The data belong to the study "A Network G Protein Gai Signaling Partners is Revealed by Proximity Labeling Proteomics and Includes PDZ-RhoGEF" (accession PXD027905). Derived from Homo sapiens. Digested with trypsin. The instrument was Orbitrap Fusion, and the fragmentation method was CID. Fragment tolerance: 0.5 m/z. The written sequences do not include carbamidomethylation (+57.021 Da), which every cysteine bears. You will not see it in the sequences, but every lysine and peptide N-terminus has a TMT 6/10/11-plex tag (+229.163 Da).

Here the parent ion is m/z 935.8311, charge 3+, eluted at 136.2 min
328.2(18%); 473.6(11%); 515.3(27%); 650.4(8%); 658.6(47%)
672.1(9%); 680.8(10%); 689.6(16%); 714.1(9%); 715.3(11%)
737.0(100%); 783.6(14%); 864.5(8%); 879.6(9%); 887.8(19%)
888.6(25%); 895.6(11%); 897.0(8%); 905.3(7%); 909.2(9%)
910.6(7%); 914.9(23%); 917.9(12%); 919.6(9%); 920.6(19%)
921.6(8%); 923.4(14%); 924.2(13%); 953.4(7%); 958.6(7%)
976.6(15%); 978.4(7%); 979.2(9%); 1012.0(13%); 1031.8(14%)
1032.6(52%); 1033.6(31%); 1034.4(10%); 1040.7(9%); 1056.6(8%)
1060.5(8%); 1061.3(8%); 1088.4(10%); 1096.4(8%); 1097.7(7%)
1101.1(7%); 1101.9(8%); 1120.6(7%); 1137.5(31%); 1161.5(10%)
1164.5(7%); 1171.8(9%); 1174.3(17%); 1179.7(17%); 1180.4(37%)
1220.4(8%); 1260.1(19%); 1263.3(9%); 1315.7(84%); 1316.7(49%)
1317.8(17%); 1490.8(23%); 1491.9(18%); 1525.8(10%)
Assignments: b12-H2O++ = 737.0 | y12 = 1315.7 | b8 = 1032.6 | y12 M+1 = 1316.7 | y12++ = 658.6 | b8 M+1 = 1033.6 | b20-H2O++ = 1137.5 | y4 = 515.3 | b12 = 1490.8 | y16++ = 887.8 | b22++ = 1260.1 | b12 M+1 = 1491.9 | y8 = 976.6 | y6 or y13++ = 715.3 | b7 = 919.6 | y8-H2O = 958.6 | y20++ = 1101.1
Putative IDs:
1. STSTANQLPFTLPGGQCTTVQVLR | 90%
PTMs: only the fixed ones
Chemical formula: C118[13C]4H202N33[15N]O39S
Theoretical neutral mass: 2804.4694 Da
Matched intensity: 51%
Cleavages seen: 7 of 23
Protein match: Phospholipase D2 (PLD2, O14939)
Residues: 585-608
Organism: Homo sapiens
Precursor neutral mass: 2804.471 Da
Order taken from the database: S1-T4, A5-Q7, P9-L12, P13-Q16, C17-V20, Q21-V22, L23-R24